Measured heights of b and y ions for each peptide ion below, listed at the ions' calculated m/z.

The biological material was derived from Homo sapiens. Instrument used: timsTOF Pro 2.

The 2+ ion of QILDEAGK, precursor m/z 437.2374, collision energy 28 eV
204.134	14	y(2)+
242.150	20	b(2)+
275.171	32	y(3)+
355.234	9	b(3)+
404.214	21	y(4)+
470.261	9	b(4)+
519.241	73	y(5)+
599.304	10	b(5)+
632.325	100	y(6)+
727.362	18	b(7)+
745.409	20	y(7)+

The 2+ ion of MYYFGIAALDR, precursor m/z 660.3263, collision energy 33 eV
290.146	8	y(2)+
295.111	48	b(2)+
403.230	14	y(3)+
458.174	31	b(3)+
474.267	17	y(4)+
545.304	57	y(5)+
605.243	10	b(4)+
658.388	37	y(6)+
662.264	11	b(5)+
715.410	100	y(7)+
775.348	4	b(6)+
846.385	11	b(7)+
862.478	54	y(8)+
1025.542	27	y(9)+
1188.605	7	y(10)+

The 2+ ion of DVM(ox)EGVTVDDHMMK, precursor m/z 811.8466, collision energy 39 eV
215.103	13	b(2)+
278.153	61	y(2)+
362.138	51	b(3)+
409.194	56	y(3)+
491.181	100	b(4)+
546.253	64	y(4)+
548.202	72	b(5)+
647.271	54	b(6)+
661.280	40	y(5)+
748.318	14	b(7)+
776.307	51	y(6)+
847.387	29	b(8)+
875.375	56	y(7)+
976.423	26	y(8)+
1075.491	27	y(9)+
1132.513	55	y(10)+

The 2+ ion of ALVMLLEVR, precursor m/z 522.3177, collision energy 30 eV
274.187	17	y(2)+
284.197	20	b(3)+
403.230	30	y(3)+
415.237	27	b(4)+
516.314	86	y(4)+
528.321	14	b(5)+
629.398	100	y(5)+
760.439	77	y(6)+
859.507	40	y(7)+

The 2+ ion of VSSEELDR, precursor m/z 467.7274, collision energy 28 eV
403.230	27	y(3)+
532.225	5	b(5)+
532.273	44	y(4)+
661.315	31	y(5)+
748.347	100	y(6)+
835.379	83	y(7)+

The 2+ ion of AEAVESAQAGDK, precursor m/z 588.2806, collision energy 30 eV
272.124	55	b(3)+
371.193	43	b(4)+
390.198	9	y(4)+
500.235	22	b(5)+
518.257	19	y(5)+
589.294	100	y(6)+
676.326	45	y(7)+
805.369	59	y(8)+
904.437	18	y(9)+
975.474	31	y(10)+
1029.448	35	b(11)+

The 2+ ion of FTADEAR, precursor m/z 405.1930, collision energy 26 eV
246.156	6	y(2)+
249.123	9	b(2)+
375.199	21	y(3)+
490.226	17	y(4)+
561.263	100	y(5)+
662.310	48	y(6)+

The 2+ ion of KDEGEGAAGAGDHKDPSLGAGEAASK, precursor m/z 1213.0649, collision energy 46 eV
305.182	100	y(3)+
559.236	98	b(5)+
562.283	17	y(6)+
890.458	49	y(10)+
987.511	59	y(11)+
1058.438	19	b(12)+

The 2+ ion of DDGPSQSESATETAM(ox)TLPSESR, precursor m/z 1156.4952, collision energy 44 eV
262.151	40	y(2)+
472.167	14	b(5)+
478.226	100	y(4)+
575.278	96	y(5)+
687.258	33	b(7)+
688.362	70	y(6)+
789.410	29	y(7)+
816.301	77	b(8)+
936.445	94	y(8)+
1007.483	66	y(9)+
1075.417	14	b(11)+
1108.530	16	y(10)+

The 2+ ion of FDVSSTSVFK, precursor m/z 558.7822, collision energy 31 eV
263.103	75	b(2)+
294.181	31	y(2)+
362.171	30	b(3)+
393.250	25	y(3)+
449.203	14	b(4)+
480.282	6	y(4)+
581.329	37	y(5)+
668.361	78	y(6)+
755.393	100	y(7)+
854.462	36	y(8)+
969.489	33	y(9)+

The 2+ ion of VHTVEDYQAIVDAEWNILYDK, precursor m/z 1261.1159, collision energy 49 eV
237.135	67	b(2)+
262.140	93	y(2)+
338.182	68	b(3)+
425.203	45	y(3)+
437.251	20	b(4)+
538.287	40	y(4)+
566.293	100	b(5)+
651.371	90	y(5)+
681.320	17	b(6)+
844.384	67	b(7)+
951.493	38	y(7)+
972.442	63	b(8)+
1043.479	47	b(9)+
1151.573	17	y(9)+
1156.563	35	b(10)+

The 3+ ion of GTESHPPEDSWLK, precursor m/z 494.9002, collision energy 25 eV
260.197	29	y(2)+
437.719	42	y(7)++
486.245	33	y(8)++
512.210	15	b(5)+
519.212	15	b(10)++
533.308	34	y(4)+
554.775	41	y(9)++
598.291	57	y(10)++
609.263	23	b(6)+
648.335	17	y(5)+
662.812	100	y(11)++
777.378	22	y(6)+
874.430	9	y(7)+
971.483	28	y(8)+

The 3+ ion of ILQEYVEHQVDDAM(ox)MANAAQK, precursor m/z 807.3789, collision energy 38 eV
227.175	36	b(2)+
275.171	78	y(2)+
346.208	54	y(3)+
355.234	63	b(3)+
417.246	25	y(4)+
440.704	57	y(8)++
484.277	40	b(4)+
506.759	48	b(8)++
531.289	95	y(5)+
570.788	54	b(9)++
591.250	63	y(11)++
602.326	78	y(6)+
640.784	30	y(12)++
647.340	31	b(5)+
677.836	16	b(11)++
733.366	100	y(7)+
735.349	57	b(12)++
746.408	34	b(6)+
770.868	52	b(13)++
773.343	58	y(14)++
837.864	14	y(15)++
844.385	29	b(14)++
880.402	14	y(8)+
887.398	14	y(16)++
945.424	57	b(16)++
951.439	28	y(9)+
968.930	80	y(17)++
1002.445	67	b(17)++
1033.451	65	y(18)++
1066.466	60	y(10)+
1097.481	53	y(19)++
1140.568	35	b(9)+
1154.023	14	y(20)++
1181.493	41	y(11)+